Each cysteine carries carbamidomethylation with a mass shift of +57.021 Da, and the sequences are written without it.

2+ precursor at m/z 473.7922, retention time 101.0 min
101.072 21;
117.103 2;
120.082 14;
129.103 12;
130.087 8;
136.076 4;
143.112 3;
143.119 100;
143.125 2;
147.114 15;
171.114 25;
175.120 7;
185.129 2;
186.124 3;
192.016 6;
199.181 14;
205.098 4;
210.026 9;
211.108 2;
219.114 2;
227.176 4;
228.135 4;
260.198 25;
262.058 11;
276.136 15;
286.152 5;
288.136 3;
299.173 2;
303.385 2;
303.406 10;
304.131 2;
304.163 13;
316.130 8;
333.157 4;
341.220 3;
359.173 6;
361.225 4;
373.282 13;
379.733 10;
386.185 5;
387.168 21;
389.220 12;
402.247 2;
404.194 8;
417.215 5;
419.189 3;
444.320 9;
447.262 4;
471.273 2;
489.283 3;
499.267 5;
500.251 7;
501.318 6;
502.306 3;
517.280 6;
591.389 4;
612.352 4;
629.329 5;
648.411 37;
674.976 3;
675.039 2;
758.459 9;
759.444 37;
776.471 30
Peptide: AVQGFAILK, 0.99
Modifications: none; Molecular formula: C45H75N11O11; Calculated monoisotopic mass: 945.5648 Da; Precursor mass error: +5.4 ppm; Backbone bonds with an ion: 7 of 8; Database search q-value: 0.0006
Ion assignments: a2 (143.119), y6 (648.411), y7-NH3 (759.444), y7 (776.471), b2 (171.114), y2 (260.198), imm Q (101.072), int GFA (276.136), y1 (147.114), int IL-CO (199.181), imm F (120.082), y3 (373.282), y1-H2O (129.103), int GFAI (389.220), y4 (444.320), int QGFA (404.194), y1-NH3 (130.087), y5 (591.389), int VQ (228.135), int QGF (333.157), int IL (227.176), int GF (205.098), b3 (299.173), int AI (185.129), int FA (219.114)

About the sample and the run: The origin of the sample is Drosophila melanogaster. Proteolytic enzyme: trypsin. Fragmentation mode: HCD.